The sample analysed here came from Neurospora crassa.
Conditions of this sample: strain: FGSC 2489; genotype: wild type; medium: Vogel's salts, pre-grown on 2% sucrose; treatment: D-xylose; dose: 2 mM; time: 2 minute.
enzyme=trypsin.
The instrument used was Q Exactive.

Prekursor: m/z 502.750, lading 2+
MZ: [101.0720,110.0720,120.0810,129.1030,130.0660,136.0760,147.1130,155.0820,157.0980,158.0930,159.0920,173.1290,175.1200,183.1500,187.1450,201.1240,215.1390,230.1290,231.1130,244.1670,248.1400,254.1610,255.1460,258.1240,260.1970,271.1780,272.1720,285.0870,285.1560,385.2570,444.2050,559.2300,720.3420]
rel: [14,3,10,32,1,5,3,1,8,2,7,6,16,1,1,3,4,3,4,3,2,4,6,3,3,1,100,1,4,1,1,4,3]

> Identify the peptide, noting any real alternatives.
{"GVQFWDPR": "high, 95%"}

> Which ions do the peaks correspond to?
101.0720 Q immonium, 120.0810 F immonium, 129.1030 a2, 157.0980 b2, 158.0930 y1-NH3, 159.0920 W immonium, 175.1200 y1, 254.1610 y2-H2O, 255.1460 y2-NH3, 272.1720 y2, 285.1560 b3, 720.3420 y5